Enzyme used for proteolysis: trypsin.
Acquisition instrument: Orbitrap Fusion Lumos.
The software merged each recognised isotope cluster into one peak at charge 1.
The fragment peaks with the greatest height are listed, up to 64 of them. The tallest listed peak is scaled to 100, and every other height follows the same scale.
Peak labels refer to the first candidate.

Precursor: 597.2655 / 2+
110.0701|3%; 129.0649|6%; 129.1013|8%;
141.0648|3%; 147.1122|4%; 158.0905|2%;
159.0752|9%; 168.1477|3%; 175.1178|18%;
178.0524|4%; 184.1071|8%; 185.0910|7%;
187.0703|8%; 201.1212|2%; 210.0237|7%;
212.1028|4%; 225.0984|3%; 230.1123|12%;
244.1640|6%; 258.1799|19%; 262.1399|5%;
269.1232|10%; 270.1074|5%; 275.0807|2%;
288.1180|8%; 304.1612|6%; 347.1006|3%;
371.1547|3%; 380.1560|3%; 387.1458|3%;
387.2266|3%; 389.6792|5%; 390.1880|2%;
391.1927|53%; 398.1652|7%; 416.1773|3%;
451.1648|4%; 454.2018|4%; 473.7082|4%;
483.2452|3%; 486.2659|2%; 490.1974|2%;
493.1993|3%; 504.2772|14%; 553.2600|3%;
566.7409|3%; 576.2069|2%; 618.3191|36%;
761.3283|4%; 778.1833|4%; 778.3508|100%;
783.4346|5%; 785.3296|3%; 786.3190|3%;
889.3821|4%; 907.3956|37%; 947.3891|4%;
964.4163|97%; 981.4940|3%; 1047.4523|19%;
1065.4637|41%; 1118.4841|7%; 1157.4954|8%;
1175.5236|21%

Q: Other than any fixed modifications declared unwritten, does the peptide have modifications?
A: Yes. Reportable: carbamidomethylation on C6.

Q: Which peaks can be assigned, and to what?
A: {"175.1178": "y1", "304.1612": "y2", "391.1927": "y3", "504.2772": "y4", "618.3191": "y5", "778.3508": "y6", "389.6792": "y6++", "907.3956": "y7", "454.2018": "y7++", "964.4163": "y8", "1065.4637": "y9", "129.0649": "b2", "230.1123": "b3", "416.1773": "b5", "576.2069": "b6", "158.0905": "y1-NH3", "486.2659": "y4-H2O", "761.3283": "y6-NH3", "889.3821": "y7-H2O", "947.3891": "y8-NH3", "473.7082": "y8-H2O++", "1047.4523": "y9-H2O", "1118.4841": "y10-H2O", "212.1028": "b3-H2O", "269.1232": "b4-H2O", "398.1652": "b5-H2O", "785.3296": "b8-H2O", "141.0648": "internal TG-H2O", "159.0752": "internal TG", "187.0703": "internal GE", "201.1212": "internal IS", "270.1074": "internal TGE-H2O", "275.0807": "internal C(cam)N", "288.1180": "internal TGE", "347.1006": "internal GEC(cam)"}

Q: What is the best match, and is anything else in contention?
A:
1. GATGEC(cam)NISER (99%)

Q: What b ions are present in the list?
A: b2, b3, b5 and b6.